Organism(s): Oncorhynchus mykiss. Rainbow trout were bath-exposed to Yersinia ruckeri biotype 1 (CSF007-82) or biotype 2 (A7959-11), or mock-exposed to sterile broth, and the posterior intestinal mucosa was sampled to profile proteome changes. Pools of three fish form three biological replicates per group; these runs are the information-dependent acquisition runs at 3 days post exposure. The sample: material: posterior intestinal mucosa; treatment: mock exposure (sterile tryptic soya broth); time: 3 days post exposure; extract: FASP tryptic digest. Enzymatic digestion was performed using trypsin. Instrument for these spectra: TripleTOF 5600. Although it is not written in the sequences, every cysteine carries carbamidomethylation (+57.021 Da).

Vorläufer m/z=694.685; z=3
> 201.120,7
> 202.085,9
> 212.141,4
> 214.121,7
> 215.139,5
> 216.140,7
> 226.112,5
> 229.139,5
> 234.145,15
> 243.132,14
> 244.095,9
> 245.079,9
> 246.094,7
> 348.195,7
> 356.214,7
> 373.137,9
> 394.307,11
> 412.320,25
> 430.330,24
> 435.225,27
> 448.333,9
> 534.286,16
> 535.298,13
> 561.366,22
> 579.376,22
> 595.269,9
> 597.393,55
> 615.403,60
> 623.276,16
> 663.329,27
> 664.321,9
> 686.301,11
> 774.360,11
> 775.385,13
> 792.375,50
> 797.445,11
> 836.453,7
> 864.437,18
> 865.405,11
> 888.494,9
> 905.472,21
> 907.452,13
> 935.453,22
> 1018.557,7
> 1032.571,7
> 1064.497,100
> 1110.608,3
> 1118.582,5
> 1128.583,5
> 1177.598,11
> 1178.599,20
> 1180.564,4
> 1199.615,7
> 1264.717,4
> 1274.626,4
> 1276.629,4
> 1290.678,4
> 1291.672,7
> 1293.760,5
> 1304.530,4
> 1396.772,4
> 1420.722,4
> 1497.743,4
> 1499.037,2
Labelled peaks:
  234.15 y2
  348.20 y3
  435.23 y4
  534.29 y5
  663.33 y6
  792.38 y7
  905.47 y8
  1018.56 y9
  245.08 b2
  373.14 b3
  623.28 b5
  864.44 b8
  935.45 b9
  1064.50 b10
  1177.60 b11
  1290.68 b12
  216.14 y2-18
  774.36 y7-18
  202.09 int(SN)
Best match: DEQLHAGLAELLEEVSNSK, probability 99%
Modifications: none | Calculated monoisotopic mass: 2081.0277 Da | Bond coverage: 13 of 18 | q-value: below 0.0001 | Taxon: Oncorhynchus mykiss | Precursor neutral mass: 2081.033 Da | Order not fixed by the main ion series: D1-E2, L4-H5, A6-L8, S18-K19